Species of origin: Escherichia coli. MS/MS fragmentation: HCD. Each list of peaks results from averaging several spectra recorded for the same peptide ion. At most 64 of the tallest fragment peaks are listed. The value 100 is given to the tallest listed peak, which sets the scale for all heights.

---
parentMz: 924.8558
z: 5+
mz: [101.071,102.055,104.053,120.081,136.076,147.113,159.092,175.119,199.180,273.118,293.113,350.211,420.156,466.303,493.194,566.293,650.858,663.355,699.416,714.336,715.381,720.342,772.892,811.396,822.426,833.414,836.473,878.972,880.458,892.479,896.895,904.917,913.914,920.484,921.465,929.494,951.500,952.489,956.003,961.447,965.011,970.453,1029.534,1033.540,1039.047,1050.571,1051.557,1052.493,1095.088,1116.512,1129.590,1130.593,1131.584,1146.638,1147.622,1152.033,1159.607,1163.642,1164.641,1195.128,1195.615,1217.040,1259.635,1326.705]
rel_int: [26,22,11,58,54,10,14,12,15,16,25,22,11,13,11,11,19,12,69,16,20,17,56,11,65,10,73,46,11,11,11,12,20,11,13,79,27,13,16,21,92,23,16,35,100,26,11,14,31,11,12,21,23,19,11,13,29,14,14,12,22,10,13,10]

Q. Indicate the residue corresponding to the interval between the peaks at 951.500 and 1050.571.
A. A gap of 99.071 fits valine (V), residue mass 99.068.

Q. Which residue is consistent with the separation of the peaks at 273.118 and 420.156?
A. It works out to 147.038, which fits methionine (M) with oxidation (residue mass 147.035).

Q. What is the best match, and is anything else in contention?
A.
1) GSQM(+15.99)QDLTQPQHINTMLYEAELFATLVDEHLVDHPGLAVSR (confidence 85%)
2) GSQMQDLTQPQHINTM(+15.99)LYEAELFATLVDEHLVDHPGLAVSR (confidence 10%)
The fragments leave the site open.

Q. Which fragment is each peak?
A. 965.011 [y18(2+)], 929.494 [y17(2+)], 836.473 [y8], 699.416 [y7], 822.426 [y15(2+)], 120.081 [F immonium], 772.892 [y14(2+)], 136.076 [Y immonium], 878.972 [y16(2+)], 1033.540 [y10-17], 1095.088 [y20(2+)], 1159.607 [y21(2+)], 951.500 [y9], 1050.571 [y10], 101.071 [Q immonium], 293.113 [int. YE], 970.453 [b17(2+)], 102.055 [E immonium], 1195.615 [y22(2+) isotope], 350.211 [y7(2+)], 961.447 [b17-18(2+)], 715.381 [y13(2+)], 913.914 [b16(2+)], 650.858 [y12(2+)], 1146.638 [y11-17], 956.003 [y18-18(2+)], 273.118 [b3], 1029.534 [y19-18(2+)], 1164.641 [y11 isotope], 1163.642 [y11], 1152.033 [b20(2+)], 952.489 [y9 isotope], 1259.635 [y23(2+)], 904.917 [b16-18(2+)], 175.119 [y1], 1195.128 [y22(2+)], 1116.512 [b19(2+)], 1147.622 [y11-17 isotope], 1051.557 [y10 isotope], 420.156 [b4], 493.194 [int. YEAE], 104.053 [M immonium], 920.484 [y17-18(2+)]

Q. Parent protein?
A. Uncharacterized oxidoreductase YgjR (ygjR, P42599), residues 264 to 304.